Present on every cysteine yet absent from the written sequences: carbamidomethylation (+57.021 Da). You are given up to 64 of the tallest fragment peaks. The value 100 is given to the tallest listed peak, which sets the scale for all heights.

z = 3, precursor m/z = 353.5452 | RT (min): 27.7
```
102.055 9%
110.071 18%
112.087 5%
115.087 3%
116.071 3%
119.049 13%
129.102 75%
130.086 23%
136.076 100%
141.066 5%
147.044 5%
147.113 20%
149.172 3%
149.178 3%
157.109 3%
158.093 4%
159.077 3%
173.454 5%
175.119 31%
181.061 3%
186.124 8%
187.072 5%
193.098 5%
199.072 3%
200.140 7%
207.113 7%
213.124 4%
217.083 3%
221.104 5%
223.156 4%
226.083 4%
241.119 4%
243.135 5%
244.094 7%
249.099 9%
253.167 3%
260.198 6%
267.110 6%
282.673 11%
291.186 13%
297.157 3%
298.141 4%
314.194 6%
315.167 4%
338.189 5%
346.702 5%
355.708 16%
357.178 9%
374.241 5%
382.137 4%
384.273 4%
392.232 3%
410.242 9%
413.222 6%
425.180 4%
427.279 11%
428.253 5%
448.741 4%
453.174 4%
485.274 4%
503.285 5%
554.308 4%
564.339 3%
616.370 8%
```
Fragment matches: 147.11: y1 +K; 260.20: y2 +L; 374.24: y3 +N; 503.29: y4 +E; 616.37: y5 +L; 315.17: b3 +KEG; 129.10: y1-H2O; 130.09: y1-NH3; 485.27: y4-H2O; 241.12: b2-NH3; 297.16: b3-H2O; 298.14: b3-NH3; 102.06: imm E
Possible identities: {"KEGKLENLK": "firm"}
Mods: none; Molecular formula: C46H83N13O15; Precursor mass error: +0.6 ppm; Share of listed intensity explained: 29%; Bonds covered: 6 of 8; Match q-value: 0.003; Taxon: Fusobacterium nucleatum; Observed mass: 1057.614 Da

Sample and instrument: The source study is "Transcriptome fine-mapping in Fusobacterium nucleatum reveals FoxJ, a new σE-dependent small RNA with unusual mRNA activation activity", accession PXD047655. The sample under study is from Fusobacterium nucleatum subsp. nucleatum ATCC 23726. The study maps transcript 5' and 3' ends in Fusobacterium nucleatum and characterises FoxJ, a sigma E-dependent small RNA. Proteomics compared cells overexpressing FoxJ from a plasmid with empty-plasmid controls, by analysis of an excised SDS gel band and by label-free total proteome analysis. Conditions of this sample: strain: ATCC 23726; material: cells; genome: NZ_CP028109.1. Digestion of the proteins employed trypsin. MS/MS on Orbitrap Fusion, fragmentation by HCD.